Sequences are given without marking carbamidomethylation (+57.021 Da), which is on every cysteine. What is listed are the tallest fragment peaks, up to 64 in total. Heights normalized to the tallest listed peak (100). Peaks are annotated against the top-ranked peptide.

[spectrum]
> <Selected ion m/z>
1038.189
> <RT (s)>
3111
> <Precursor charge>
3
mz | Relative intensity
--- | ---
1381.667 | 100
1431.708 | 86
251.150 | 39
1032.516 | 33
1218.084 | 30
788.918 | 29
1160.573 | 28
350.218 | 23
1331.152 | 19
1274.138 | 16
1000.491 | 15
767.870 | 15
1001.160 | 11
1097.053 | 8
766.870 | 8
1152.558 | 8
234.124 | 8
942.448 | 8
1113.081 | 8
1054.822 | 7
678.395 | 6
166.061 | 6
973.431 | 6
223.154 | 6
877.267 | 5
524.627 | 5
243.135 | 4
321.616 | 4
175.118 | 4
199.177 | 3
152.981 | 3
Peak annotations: y1 +R at 175.12; y13^2 at 788.92; y20^2 at 1160.57; y21^2 +D at 1218.08; y25^2 at 1431.71; y26^3 +H at 1000.49; b2 +LH at 251.15; b3 +V at 350.22; b6 +TNL at 678.40; a2 at 223.15; precursor-NH3^3 at 1032.52; EL internal at 243.14
Rank 1: LHVTNLDQGVTNEDIRELFSEIGEVER - 60%; else other - 40%
Precursor neutral mass: 3111.545 Da

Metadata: Sample origin: Arabidopsis thaliana. The protein sample was treated with trypsin for digestion.